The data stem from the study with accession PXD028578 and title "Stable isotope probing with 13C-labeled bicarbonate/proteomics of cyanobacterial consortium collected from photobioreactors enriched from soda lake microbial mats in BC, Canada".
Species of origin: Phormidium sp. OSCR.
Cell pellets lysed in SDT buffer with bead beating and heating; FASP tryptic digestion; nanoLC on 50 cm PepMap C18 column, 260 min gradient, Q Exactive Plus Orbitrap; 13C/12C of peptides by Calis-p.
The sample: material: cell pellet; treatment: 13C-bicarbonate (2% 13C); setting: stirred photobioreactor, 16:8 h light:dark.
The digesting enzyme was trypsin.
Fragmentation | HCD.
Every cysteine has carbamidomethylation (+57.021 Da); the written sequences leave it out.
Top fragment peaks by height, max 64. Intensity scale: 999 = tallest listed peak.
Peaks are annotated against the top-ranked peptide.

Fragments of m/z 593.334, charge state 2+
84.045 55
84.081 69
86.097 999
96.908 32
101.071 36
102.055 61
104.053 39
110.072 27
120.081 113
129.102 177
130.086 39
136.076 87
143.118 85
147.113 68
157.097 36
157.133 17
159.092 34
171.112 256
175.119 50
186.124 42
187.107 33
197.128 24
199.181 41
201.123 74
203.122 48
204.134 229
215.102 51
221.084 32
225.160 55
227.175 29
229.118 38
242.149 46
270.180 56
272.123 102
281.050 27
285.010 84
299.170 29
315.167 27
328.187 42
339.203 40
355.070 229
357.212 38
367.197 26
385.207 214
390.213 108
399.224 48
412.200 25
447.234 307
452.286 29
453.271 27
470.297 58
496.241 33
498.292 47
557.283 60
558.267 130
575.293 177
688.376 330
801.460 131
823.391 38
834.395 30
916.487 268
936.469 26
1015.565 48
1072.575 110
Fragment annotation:
84.05 → imm. Q-NH3
84.08 → imm. K-NH3
86.10 → imm. L/I
101.07 → imm. Q
129.10 → y1-H2O
130.09 → y1-NH3
143.12 → a2
147.11 → y1
157.10 → int GV
159.09 → imm. W
171.11 → b2
186.12 → y2-H2O
187.11 → y2-NH3
199.18 → int II-CO
201.12 → int DI-CO
204.13 → y2
215.10 → int VD
227.18 → int II
229.12 → int DI
242.15 → int IQ
270.18 → b3
272.12 → int GVD
299.17 → int IQG
328.19 → int VDI
357.21 → a4
367.20 → b4-H2O
385.21 → b4
390.21 → y3
447.23 → y4
470.30 → a5
498.29 → b5
558.27 → y5-NH3
575.29 → y5
688.38 → y6
801.46 → y7
916.49 → y8
1072.58 → y10
Peptide: LGVDIIQGWGK - almost certain
Modifications: none
Share of listed intensity explained: 77%
Bond coverage: 10 of 10
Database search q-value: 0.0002
Order not fixed by the main ion series: none